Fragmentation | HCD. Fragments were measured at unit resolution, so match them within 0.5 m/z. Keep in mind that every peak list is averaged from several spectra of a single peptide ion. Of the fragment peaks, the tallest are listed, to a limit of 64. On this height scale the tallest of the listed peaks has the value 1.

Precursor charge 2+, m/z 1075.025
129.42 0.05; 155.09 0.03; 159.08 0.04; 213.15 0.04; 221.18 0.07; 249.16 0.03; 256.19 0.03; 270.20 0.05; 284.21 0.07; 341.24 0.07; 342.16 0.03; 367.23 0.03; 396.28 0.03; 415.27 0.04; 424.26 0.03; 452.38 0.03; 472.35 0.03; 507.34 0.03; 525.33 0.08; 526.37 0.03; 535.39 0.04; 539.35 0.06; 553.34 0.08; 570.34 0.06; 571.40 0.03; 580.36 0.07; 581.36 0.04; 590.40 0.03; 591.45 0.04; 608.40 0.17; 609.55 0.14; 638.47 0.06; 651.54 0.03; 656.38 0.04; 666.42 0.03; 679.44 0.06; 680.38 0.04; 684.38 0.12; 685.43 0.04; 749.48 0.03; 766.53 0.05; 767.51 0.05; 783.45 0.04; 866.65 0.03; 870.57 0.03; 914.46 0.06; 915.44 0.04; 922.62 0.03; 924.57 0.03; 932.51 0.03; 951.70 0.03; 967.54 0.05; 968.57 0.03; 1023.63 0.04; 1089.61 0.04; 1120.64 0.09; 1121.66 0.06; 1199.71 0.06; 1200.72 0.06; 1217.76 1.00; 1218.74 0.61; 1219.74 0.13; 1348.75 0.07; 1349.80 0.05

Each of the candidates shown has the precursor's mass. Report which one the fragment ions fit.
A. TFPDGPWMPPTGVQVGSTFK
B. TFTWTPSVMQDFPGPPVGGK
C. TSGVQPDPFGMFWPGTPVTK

A
b and y ion matches: 12 for A, 1 for B and 3 for C.

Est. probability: 0.99
Assigned peaks:
m/z 159.08: Imm-W
m/z 221.18: a2+
m/z 249.16: b2+
m/z 539.35: y5+
m/z 638.47: y6+
m/z 749.48: y7-NH3+
m/z 766.53: y7+
m/z 783.45: b7-H2O+
m/z 914.46: b8-H2O+
m/z 922.62: y9+
m/z 932.51: b8+
m/z 1023.63: y10+
m/z 1120.64: y11+
m/z 1121.66: y11+ 13C
m/z 1200.72: y12-NH3+
m/z 1217.76: y12+
m/z 1218.74: y12+ 13C
m/z 1348.75: y13+
m/z 1349.80: y13+ 13C